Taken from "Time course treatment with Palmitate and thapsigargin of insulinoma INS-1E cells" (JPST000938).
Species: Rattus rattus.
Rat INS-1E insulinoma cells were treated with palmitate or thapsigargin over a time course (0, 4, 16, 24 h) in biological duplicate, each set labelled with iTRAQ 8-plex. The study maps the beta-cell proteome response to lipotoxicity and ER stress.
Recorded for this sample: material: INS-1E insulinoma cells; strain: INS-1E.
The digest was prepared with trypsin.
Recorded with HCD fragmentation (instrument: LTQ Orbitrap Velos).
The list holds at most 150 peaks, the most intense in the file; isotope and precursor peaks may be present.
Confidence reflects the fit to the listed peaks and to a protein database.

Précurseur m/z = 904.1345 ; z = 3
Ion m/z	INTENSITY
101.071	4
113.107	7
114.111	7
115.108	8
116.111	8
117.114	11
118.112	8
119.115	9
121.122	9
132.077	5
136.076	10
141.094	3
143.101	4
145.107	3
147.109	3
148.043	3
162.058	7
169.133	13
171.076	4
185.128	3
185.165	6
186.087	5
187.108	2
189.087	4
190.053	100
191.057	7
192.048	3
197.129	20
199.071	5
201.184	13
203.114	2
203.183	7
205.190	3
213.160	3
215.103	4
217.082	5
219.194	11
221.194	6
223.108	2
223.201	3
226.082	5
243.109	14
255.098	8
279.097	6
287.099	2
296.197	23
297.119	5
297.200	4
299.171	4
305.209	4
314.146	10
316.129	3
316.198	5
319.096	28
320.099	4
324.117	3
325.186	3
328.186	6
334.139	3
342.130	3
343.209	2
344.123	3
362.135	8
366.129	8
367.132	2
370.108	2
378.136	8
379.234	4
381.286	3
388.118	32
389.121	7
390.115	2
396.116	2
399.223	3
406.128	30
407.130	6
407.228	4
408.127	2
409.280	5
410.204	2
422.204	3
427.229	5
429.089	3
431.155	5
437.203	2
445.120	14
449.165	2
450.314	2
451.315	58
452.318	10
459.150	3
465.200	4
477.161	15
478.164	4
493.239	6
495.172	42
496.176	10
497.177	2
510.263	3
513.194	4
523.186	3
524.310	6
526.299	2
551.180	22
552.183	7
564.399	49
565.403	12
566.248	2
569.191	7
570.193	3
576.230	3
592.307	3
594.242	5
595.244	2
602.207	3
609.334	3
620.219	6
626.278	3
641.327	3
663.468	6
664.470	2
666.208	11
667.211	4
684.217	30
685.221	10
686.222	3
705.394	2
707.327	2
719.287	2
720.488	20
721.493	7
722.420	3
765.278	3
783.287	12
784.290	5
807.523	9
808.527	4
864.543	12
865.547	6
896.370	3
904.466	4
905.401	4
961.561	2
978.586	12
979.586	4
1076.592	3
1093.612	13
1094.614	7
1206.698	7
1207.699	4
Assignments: b1 (190.05) | y1 (451.32) | y2 (564.40) | ESYD internal (495.17) | b3-H2O (388.12) | b3 (406.13) | b5 (684.22) | b2 (319.10) | PVV internal (296.20) | b4-H2O (551.18) | PV internal (197.13) | y4 (720.49) | NQ internal (243.11) | PV-CO internal (169.13) | y8 (1093.61) | y6 (864.54) | y2 iso1 (565.40) | y7 (978.59) | b6 (783.29) | reporter ion (117.11) | b5-H2O (666.21) | ESYD internal iso1 (496.18) | y1 iso1 (452.32) | b5 iso1 (685.22) | ANQ internal (314.15) | imm. Y (136.08) | reporter ion (121.12) | reporter ion (119.12) | y5 (807.52) | SYD internal (366.13) | b2-CH4SO (255.10) | reporter ion (118.11) | reporter ion (115.11) | reporter ion (116.11) | a3 (378.14) | reporter ion (114.11) | reporter ion (113.11) | y9 (1206.70) | b4-H2O iso1 (552.18) | y4 iso1 (721.49) | b1 iso1 (191.06) | y8 iso1 (1094.61) | b3-H2O iso1 (389.12) | b4 (569.19) | a1 (162.06) | y3 (663.47) | b3 iso1 (407.13) | b5-CH4SO (620.22) | VI-CO internal (185.17) | YD internal (279.10) | DVI internal (328.19) | PVVID internal (524.31) | y6 iso1 (865.55) | IANQ internal (427.23) | ES-H2O internal (199.07) | AN internal (186.09) | PVVI internal (409.28) | b6 iso1 (784.29) | ES internal (217.08) | y7 iso1 (979.59) | IAN internal (299.17) | imm. Q (101.07) | ES-CO internal (189.09) | b2 iso1 (320.10) | cleaved tag (305.21) | DV internal (215.10) | y9 iso1 (1207.70) | b5-H2O iso1 (667.21) | y5 iso1 (808.53) | PVV internal iso1 (297.20) | SYDV internal (465.20) | VI internal (213.16) | b6-H2O (765.28) | NGSG internal (316.13) | y8-NH3 (1076.59) | IA internal (185.13) | QPV internal (325.19) | b5 iso2 (686.22) | b7 (896.37) | b3-CH4SO (342.13) | b4 iso1 (570.19) | DVIA internal (399.22) | DV-CO internal (187.11) | b3 iso2 (408.13) | y3 iso1 (664.47) | b6-CH4SO (719.29) | SYD internal iso1 (367.13) | DNG internal (287.10) | y7-NH3 (961.56) | ESYD internal iso2 (497.18)
Peptide: [Acetyl]-M[Oxidation]ESYDVIANQPVVIDNGSGVIK[iTRAQ8plex]
Match confidence: almost certain
Modifications: acetylation on the N-terminus, oxidation on M1 and an iTRAQ 8-plex tag on K22
Chemical formula: C111[13C]7H192N29[15N]O40S
Error: -0.8 ppm
Explained intensity: 79%
Cleavages seen: 16 of 21
Source protein: Alpha-centractin (Actr1a, P85515)
Measured neutral mass: 2709.382 Da
Stretches of unproven order: A8-V13